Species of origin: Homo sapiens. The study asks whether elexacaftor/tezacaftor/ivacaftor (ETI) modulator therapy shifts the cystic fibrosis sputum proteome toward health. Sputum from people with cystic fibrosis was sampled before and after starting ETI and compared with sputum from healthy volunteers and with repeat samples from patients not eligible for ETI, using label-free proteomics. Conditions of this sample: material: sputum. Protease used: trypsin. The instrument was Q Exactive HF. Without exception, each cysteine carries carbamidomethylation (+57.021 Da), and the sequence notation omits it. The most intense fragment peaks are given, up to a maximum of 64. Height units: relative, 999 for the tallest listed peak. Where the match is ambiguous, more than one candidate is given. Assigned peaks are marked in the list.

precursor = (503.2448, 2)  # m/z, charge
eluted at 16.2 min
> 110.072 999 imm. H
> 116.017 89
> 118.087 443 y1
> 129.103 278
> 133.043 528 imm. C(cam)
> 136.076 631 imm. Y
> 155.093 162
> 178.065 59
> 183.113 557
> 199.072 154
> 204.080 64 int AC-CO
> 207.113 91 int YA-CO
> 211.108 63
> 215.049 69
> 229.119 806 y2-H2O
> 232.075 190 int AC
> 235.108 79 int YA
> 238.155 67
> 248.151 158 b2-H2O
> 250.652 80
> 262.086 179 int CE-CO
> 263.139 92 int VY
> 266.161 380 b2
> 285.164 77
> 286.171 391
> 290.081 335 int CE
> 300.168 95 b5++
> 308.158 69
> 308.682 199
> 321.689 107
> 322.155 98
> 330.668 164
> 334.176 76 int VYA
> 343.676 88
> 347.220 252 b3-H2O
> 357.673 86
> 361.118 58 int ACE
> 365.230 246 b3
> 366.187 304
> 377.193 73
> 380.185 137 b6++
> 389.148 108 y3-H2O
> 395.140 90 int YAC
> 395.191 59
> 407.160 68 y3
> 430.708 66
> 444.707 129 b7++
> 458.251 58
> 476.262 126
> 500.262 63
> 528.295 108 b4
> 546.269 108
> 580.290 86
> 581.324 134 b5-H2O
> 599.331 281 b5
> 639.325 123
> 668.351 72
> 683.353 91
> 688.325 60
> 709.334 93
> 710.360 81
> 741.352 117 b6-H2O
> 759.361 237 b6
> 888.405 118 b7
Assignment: HKVYACEV
Confidence: 98%
Modifications: only the fixed ones; Chemical formula: C44H68N12O13S; Theoretical neutral mass: 1004.4750 Da; Precursor error: +0.1 ppm; Share of listed intensity explained: 63%; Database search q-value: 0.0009; Termini: one end was not made by the enzyme; Order not shown by the fragments: H1-K2